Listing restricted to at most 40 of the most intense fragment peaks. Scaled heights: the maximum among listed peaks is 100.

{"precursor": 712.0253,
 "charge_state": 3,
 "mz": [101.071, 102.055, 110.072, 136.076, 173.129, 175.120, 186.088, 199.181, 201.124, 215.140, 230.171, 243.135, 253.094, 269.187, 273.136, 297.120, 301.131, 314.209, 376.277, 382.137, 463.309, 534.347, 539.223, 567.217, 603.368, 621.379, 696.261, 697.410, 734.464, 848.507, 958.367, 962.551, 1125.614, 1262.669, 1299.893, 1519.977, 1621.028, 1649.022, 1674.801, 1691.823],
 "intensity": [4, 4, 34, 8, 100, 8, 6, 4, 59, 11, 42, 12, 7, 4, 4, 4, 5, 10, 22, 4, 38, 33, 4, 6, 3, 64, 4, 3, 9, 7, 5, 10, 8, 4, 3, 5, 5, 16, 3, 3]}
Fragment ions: 376.277 is y1 +K[+229.1629] | 463.309 is y2 +S | 534.347 is y3 +A | 621.379 is y4 +S | 734.464 is y5 +L | 848.507 is y6 +N | 962.551 is y7 +N | 1125.614 is y8 +Y | 1262.669 is y9 +H | 1691.823 is y13 | 201.124 is b2 +SL | 314.209 is b3 +L | 603.368 is y4-H2O | 1674.801 is y13-NH3 | 173.129 is a2 | 186.088 is int GQ | 215.140 is int LE-CO | 243.135 is int LE | 253.094 is int DH | 273.136 is int HY-CO | 301.131 is int HY | 382.137 is int EDH | 101.071 is immonium Q | 102.055 is immonium E | 110.072 is immonium H | 136.076 is immonium Y | 230.171 is intact tag
Suggested sequence: SLLEGQEDHYNNLSASK[+229.1629]
Assignment confidence: almost certain
Modified residues: a TMT 6/10/11-plex tag on K17
Calculated mass: 2133.0541 Da
Mass error: -0.0 ppm
Intensity explained: 88%
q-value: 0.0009
Source protein: Keratin, type I cytoskeletal 19 (KRT19, P08727)
Protein's organism: Homo sapiens

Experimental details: The sample under study is from Homo sapiens. Conditions of this sample: strain: iPSC line with NKX2-1 GFP and SFTPC tdTomato reporters; material: iPSC-derived alveolar epithelial type 2 cells; genotype: doxycycline-inducible KRAS G12D in AAVS1; extract: whole proteome; tmt mix: doxycycline vs vehicle. Enzymatic digestion was performed using trypsin. Instrument used: Q Exactive HF-X. Where isotope peaks gave a fragment's charge, it was converted to its singly charged m/z.